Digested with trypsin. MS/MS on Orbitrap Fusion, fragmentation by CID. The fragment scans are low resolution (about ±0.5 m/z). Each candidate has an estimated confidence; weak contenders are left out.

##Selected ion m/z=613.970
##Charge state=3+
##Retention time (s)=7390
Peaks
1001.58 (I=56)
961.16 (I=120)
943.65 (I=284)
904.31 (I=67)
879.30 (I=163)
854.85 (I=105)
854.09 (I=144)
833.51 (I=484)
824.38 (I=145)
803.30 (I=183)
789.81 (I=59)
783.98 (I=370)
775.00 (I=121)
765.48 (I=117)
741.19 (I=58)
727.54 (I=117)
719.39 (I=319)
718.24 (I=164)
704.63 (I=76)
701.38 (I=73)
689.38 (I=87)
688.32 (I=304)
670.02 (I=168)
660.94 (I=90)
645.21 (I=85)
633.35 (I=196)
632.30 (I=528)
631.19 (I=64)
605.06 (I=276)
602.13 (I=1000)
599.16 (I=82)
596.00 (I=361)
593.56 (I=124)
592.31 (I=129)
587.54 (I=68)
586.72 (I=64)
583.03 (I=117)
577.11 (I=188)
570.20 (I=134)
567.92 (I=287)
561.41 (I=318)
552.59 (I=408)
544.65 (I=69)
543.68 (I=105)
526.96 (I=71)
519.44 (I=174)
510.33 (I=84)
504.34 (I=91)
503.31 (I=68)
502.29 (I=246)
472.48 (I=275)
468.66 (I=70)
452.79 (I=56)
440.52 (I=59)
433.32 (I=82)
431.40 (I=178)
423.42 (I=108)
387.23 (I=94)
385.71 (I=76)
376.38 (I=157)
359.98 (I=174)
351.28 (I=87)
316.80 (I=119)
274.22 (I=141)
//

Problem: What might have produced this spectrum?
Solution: [TMT6plex]-MSLASC[Carbamidomethyl]GTDWDIVR, probability 99%

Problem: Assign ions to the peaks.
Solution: 274.22: y2 | 387.23: y3 | 452.79: y7^2 | 468.66: b7^2 | 502.29: y4 | 503.31: y4 isotope | 510.33: b8-H2O^2 | 519.44: b8^2 | 561.41: y9^2 | 567.92: b9-H2O^2 | 605.06: y10^2 | 631.19: y11-H2O^2 | 632.30: b4 | 633.35: b4 isotope | 660.94: b10-H2O^2 | 670.02: b10^2 | 688.32: y5 | 689.38: y5 isotope | 701.38: b5-H2O | 718.24: b11-H2O^2 | 719.39: b5 | 727.54: b11^2 | 775.00: b12-H2O^2 | 783.98: b12^2 | 803.30: y6 | 824.38: b13-H2O^2 | 833.51: b13^2 | 879.30: b6 | 904.31: y7